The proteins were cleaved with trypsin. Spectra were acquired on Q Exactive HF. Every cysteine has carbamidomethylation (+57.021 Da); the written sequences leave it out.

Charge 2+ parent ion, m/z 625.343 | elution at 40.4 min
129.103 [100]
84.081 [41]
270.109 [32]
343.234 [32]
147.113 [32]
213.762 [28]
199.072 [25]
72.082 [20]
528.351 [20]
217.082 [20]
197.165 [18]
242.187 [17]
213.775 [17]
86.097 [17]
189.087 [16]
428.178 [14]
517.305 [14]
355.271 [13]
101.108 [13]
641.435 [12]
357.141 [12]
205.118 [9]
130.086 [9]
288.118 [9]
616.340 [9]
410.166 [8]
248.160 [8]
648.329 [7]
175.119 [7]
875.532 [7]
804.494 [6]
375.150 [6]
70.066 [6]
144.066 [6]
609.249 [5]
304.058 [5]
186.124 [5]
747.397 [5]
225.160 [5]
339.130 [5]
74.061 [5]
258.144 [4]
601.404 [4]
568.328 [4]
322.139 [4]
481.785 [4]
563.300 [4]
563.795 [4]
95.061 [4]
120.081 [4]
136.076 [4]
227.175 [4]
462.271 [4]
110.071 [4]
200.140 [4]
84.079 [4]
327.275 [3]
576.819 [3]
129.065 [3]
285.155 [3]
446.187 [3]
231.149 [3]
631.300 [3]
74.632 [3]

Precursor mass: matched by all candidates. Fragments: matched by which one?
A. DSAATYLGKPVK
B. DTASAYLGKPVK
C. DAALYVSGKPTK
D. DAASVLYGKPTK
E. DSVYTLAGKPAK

Choice B (DTASAYLGKPVK).

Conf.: 99%
Peak labels:
* 70.066 = immonium P
* 72.082 = immonium V
* 74.061 = immonium T
* 84.081 = immonium K-NH3
* 86.097 = immonium L/I
* 101.108 = immonium K
* 129.103 = y1-H2O
* 130.086 = y1-NH3
* 136.076 = immonium Y
* 147.113 = y1
* 186.124 = GK internal
* 189.087 = a2
* 199.072 = b2-H2O
* 217.082 = b2
* 270.109 = b3-H2O
* 288.118 = b3
* 322.139 = SAY internal
* 343.234 = y3
* 357.141 = b4-H2O
* 375.150 = b4
* 428.178 = b5-H2O
* 446.187 = b5
* 462.271 = YLGK internal
* 481.785 = y9++
* 517.305 = y10++
* 528.351 = y5
* 609.249 = b6
* 616.340 = precursor-H2O++
* 641.435 = y6
* 804.494 = y7
* 875.532 = y8